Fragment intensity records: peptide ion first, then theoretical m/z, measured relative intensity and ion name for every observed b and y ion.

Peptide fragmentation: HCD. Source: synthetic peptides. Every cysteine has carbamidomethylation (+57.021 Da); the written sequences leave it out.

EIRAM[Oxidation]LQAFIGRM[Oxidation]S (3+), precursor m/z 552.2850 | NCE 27
1076.556: 15 [b9]
929.487: 39 [b8]
925.456: 6 [y8]
858.450: 23 [b7]
797.397: 76 [y7]
730.392: 26 [b6]
726.360: 65 [y6]
706.860: 6 [y12 2+]
617.308: 22 [b5]
579.292: 88 [y5]
538.781: 8 [b9 2+]
466.208: 100 [y4]
465.247: 50 [b8 2+]
429.729: 28 [b7 2+]
365.699: 10 [b6 2+]
363.684: 16 [y6 2+]
309.157: 10 [b5 2+]
290.150: 21 [y5 2+]
106.050: 14 [y1]

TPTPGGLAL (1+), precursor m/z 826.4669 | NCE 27
725.419: 6 [y8]
695.372: 23 [b8]
628.366: 21 [y7]
624.335: 26 [b7]
527.319: 100 [y6]
511.251: 5 [b6]
454.230: 4 [b5]
430.266: 1 [y5]
397.208: 1 [b4]
373.245: 1 [y4]
316.223: 1 [y3]
300.155: 3 [b3]
203.139: 1 [y2]
199.108: 4 [b2]

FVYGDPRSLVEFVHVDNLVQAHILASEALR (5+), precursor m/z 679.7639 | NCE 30
1263.637: 8 [b11]
1009.579: 9 [y9]
943.516: 25 [y17 2+]
874.986: 29 [y16 2+]
872.520: 28 [y8]
825.452: 39 [y15 2+]
825.124: 13 [y22 3+]
772.399: 6 [b20 3+]
767.939: 13 [y14 2+]
759.436: 72 [y7]
754.406: 12 [y20 3+]
711.392: 12 [y19 3+]
662.369: 14 [y18 3+]
646.352: 34 [y6]
632.322: 9 [b11 2+]
629.346: 47 [y17 3+]
582.256: 35 [b5]
575.315: 16 [y5]
505.293: 15 [y9 2+]
488.283: 4 [y4]
410.207: 11 [b3]
359.240: 8 [y3]
247.144: 100 [b2]
175.119: 10 [y1]

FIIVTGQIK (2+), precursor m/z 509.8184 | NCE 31
871.561: 4 [y8]
758.477: 100 [y7]
645.393: 47 [y6]
546.325: 38 [y5]
473.312: 1 [b4]
445.277: 9 [y4]
388.255: 2 [y3]
379.742: 1 [y7 2+]
374.244: 7 [b3]
261.160: 41 [b2]
260.197: 4 [y2]
147.113: 3 [y1]

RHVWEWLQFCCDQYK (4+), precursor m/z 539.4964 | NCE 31
1135.580: 7 [b8]
1020.391: 46 [y7]
1007.521: 27 [b7]
894.437: 63 [b6]
873.323: 61 [y6]
713.292: 93 [y5]
708.358: 84 [b5]
641.828: 10 [b9 2+]
579.315: 20 [b4]
568.293: 43 [b8 2+]
553.262: 23 [y4]
510.699: 8 [y7 2+]
504.264: 65 [b7 2+]
447.722: 100 [b6 2+]
438.235: 13 [y3]
437.165: 18 [y6 2+]
428.221: 6 [b9 3+]
393.236: 26 [b3]
357.150: 8 [y5 2+]
354.682: 25 [b5 2+]
310.176: 18 [y2]
294.167: 6 [b2]
290.161: 6 [b4 2+]
147.113: 30 [y1]

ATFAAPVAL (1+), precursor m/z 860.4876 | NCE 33
729.393: 2 [b8]
658.356: 5 [b7]
559.287: 4 [b6]
470.297: 13 [y5]
462.235: 16 [b5]
399.260: 100 [y4]
391.198: 56 [b4]
320.160: 44 [b3]
302.207: 8 [y3]
203.139: 16 [y2]
173.092: 7 [b2]
132.102: 2 [y1]

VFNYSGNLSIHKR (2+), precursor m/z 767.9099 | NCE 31
1288.676: 48 [y11]
1174.633: 32 [y10]
1011.569: 100 [y9]
924.537: 54 [y8]
867.516: 17 [y7]
753.473: 14 [y6]
718.376: 37 [y12 2+]
644.841: 34 [y11 2+]
640.389: 30 [y5]
611.282: 3 [b5]
587.820: 13 [y10 2+]
553.357: 5 [y4]
506.288: 9 [y9 2+]
462.772: 4 [y8 2+]
440.273: 18 [y3]
361.187: 42 [b3]
303.214: 12 [y2]
247.144: 31 [b2]
175.119: 25 [y1]

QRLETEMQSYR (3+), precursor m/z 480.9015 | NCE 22
914.404: 3 [y7]
888.424: 15 [b7]
813.356: 7 [y6]
757.384: 86 [b6]
684.313: 54 [y5]
656.819: 1 [y10 2+]
628.341: 19 [b5]
578.769: 1 [y9 2+]
553.273: 100 [y4]
552.261: 2 [b9 2+]
527.294: 19 [b4]
508.745: 7 [b8 2+]
457.705: 4 [y7 2+]
444.716: 14 [b7 2+]
425.214: 74 [y3]
407.182: 1 [y6 2+]
379.196: 31 [b6 2+]
342.660: 28 [y5 2+]
338.182: 10 [y2]
314.674: 8 [b5 2+]
285.167: 2 [b2]
277.140: 10 [y4 2+]
264.150: 3 [b4 2+]
213.111: 1 [y3 2+]
175.119: 6 [y1]

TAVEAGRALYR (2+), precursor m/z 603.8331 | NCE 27
1032.547: 83 [b10]
935.506: 8 [y8]
869.484: 29 [b9]
685.363: 14 [b7]
522.303: 14 [y4]
517.791: 18 [y9 2+]
451.266: 10 [y3]
403.735: 100 [y7 2+]
401.203: 12 [b4]
338.182: 13 [y2]
272.160: 21 [b3]
175.119: 90 [y1]
173.092: 53 [b2]

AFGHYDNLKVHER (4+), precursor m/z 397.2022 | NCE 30
1173.601: 3 [y9]
1010.538: 3 [y8]
895.511: 4 [y7]
781.468: 5 [y6]
684.344: 7 [y11 2+]
668.384: 33 [y5]
655.834: 7 [y10 2+]
587.304: 53 [y9 2+]
540.289: 100 [y4]
505.773: 19 [y8 2+]
505.588: 18 [y12 3+]
456.565: 39 [y11 3+]
448.259: 27 [y7 2+]
441.220: 70 [y3]
437.558: 39 [y10 3+]
413.193: 3 [b4]
391.238: 9 [y6 2+]
334.696: 12 [y5 2+]
304.162: 17 [y2]
299.175: 2 [y7 3+]
270.648: 10 [y4 2+]
261.161: 1 [y6 3+]
221.114: 20 [y3 2+]
219.113: 5 [b2]
175.119: 56 [y1]